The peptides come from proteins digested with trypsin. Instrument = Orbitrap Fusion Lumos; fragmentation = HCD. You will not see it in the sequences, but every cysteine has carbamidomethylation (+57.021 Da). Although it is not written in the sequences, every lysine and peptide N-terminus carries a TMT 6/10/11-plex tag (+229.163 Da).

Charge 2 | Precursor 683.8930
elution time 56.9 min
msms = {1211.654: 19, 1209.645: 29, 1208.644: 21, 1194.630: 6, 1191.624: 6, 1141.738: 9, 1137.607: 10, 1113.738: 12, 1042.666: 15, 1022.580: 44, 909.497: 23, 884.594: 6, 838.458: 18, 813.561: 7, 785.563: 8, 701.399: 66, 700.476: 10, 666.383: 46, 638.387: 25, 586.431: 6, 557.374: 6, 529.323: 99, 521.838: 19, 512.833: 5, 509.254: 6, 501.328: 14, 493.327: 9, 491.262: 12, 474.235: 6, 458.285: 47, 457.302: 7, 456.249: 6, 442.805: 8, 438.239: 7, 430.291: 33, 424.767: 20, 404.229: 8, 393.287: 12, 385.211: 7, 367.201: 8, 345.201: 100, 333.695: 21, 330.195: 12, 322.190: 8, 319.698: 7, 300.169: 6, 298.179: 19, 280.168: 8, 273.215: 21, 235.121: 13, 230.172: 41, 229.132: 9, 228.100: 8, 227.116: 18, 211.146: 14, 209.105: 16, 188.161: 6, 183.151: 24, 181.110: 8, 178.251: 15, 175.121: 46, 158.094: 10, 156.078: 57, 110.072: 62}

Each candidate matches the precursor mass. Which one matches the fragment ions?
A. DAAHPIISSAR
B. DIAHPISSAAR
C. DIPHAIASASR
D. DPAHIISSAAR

B, which is DIAHPISSAAR. Matched b and y ion counts: 3 for A, 11 for B, 6 for C and 5 for D.

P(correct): 0.99
Ions assigned:
- Imm-H, 110.07
- y1-NH3, 158.09
- y1, 175.12
- int AH-CO, 181.11
- int PI-CO, 183.15
- int AH, 209.11
- int PI, 211.15
- y2-NH3, 229.13
- whole tag, 230.17
- int HP, 235.12
- int PIS-H2O, 280.17
- int PIS, 298.18
- y3-NH3, 300.17
- int IAH, 322.19
- b1, 345.20
- int PISS, 385.21
- y4, 404.23
- a2, 430.29
- int PISSA, 456.25
- b2, 458.29
- y5-NH3, 474.24
- y5, 491.26
- a3, 501.33
- b3, 529.32
- a4, 638.39
- b4, 666.38
- y7, 701.40
- y8, 838.46
- y9, 909.50
- y10, 1022.58